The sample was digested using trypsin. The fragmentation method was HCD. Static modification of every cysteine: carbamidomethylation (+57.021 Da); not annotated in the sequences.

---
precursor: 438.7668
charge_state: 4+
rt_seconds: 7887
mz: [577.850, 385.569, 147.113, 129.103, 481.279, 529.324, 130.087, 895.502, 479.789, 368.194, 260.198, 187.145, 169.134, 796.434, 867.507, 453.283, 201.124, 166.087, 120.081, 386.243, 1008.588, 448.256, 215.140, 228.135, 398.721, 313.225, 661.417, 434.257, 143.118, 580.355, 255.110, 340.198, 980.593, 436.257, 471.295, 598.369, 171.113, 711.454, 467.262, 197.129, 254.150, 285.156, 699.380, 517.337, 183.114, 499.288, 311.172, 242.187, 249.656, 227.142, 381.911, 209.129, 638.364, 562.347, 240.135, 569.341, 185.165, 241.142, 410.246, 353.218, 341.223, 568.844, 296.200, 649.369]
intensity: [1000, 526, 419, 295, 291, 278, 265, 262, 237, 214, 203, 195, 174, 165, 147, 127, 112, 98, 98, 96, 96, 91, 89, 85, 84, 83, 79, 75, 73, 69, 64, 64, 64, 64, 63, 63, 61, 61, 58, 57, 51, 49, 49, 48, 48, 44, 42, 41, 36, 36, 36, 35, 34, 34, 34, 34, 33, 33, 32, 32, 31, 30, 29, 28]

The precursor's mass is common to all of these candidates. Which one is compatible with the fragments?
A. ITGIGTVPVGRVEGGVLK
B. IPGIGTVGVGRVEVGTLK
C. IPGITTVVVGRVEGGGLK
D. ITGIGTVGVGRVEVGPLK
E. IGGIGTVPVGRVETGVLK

E. How many b and y ions match? 3 for A, 6 for B, 2 for C, 3 for D and 12 for E.

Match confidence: almost certain
Fragment assignments:
y1-H2O 129.103
y1-NH3 130.087
a2 143.118
y1 147.113
int. VP-CO 169.134
b2 171.113
int. TV-H2O 183.114
int. VP 197.129
int. TV 201.124
b3 228.135
y2-H2O 242.187
int. PVG 254.150
y2 260.198
int. GGIG 285.156
int. VPV 296.200
a4 313.225
b4 341.223
y10+++ 353.218
y11+++ 385.569
a6 471.295
y9++ 479.789
b6-H2O 481.279
b6 499.288
y5 517.337
y10++ 529.324
y11-H2O++ 568.844
y11-NH3++ 569.341
y11++ 577.850
int. PVGRVE 638.364